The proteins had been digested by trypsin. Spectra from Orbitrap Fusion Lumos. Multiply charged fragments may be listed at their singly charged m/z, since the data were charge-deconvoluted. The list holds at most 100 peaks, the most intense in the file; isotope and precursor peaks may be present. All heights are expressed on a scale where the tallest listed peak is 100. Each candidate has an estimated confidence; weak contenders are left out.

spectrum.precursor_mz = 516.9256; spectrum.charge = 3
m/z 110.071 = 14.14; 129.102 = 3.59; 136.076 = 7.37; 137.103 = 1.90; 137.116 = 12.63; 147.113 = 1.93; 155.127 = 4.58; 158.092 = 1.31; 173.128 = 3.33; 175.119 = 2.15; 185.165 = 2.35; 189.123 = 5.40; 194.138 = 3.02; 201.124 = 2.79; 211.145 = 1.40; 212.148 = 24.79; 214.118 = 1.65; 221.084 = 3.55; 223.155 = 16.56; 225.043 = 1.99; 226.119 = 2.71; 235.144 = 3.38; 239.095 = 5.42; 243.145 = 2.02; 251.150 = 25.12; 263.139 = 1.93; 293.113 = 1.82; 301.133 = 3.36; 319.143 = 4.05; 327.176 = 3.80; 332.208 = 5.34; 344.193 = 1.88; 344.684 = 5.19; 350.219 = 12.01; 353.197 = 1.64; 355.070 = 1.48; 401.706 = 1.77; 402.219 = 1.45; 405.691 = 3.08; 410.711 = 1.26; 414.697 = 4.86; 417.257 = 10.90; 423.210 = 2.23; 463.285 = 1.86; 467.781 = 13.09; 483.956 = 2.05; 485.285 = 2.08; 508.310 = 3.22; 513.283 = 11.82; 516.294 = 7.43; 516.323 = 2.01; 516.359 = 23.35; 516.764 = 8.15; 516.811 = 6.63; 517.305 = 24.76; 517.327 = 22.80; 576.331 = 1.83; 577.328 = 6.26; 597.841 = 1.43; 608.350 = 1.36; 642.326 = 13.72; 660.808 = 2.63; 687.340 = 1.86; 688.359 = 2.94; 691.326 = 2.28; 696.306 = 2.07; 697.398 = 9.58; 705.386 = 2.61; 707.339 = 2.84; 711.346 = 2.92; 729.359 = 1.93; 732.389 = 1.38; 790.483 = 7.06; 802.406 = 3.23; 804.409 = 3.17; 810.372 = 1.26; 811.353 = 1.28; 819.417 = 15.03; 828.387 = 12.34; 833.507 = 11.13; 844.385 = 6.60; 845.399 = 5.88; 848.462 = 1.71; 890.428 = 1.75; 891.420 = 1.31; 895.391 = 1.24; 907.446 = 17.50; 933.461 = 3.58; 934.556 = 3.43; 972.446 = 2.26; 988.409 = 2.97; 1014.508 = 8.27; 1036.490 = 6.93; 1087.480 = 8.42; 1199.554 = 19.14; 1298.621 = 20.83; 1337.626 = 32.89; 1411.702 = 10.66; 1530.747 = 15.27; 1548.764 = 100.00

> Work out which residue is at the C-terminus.
Lysine (K).

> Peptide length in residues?
The peptide has 13 residues.

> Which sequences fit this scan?
HLVYESDQNK(+8)DGK(+8)
Reliability: 99%

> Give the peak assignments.
110.071  imm(H)
136.076  imm(Y)
137.116  y(1)-18
155.127  y(1)
194.138  y(2)-18
212.148  y(2)
223.155  a(2)
235.144  int(VY-28)
251.150  b(2)
263.139  int(VY)
293.113  int(YE)
327.176  y(3)
332.208  b(3)-18
344.193  y(6)-18(2+)
344.684  y(6)-17(2+)
350.219  b(3)
353.197  y(6)(2+)
401.706  y(7)-18(2+)
410.711  y(7)(2+)
423.210  int(NK(+8)DG)
463.285  y(4)
485.285  a(4)
513.283  b(4)
577.328  y(5)
642.326  b(5)
660.808  b(11)-17(2+)
688.359  y(6)-17
705.386  y(6)
711.346  b(6)-18
729.359  b(6)
802.406  y(7)-18
844.385  b(7)
845.399  b(7) 13C
890.428  y(8)-17
891.420  y(8)-17 13C
907.446  y(8)
972.446  b(8)
1036.490  y(9)
1199.554  y(10)
1298.621  y(11)
1337.626  b(11)
1411.702  y(12)
1548.764  precursor

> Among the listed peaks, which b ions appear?
b2, b3, b4, b5, b6, b7, b8 and b11.

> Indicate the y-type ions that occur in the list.
y1, y2, y3, y4, y5, y6, y7, y8, y9, y10, y11 and y12.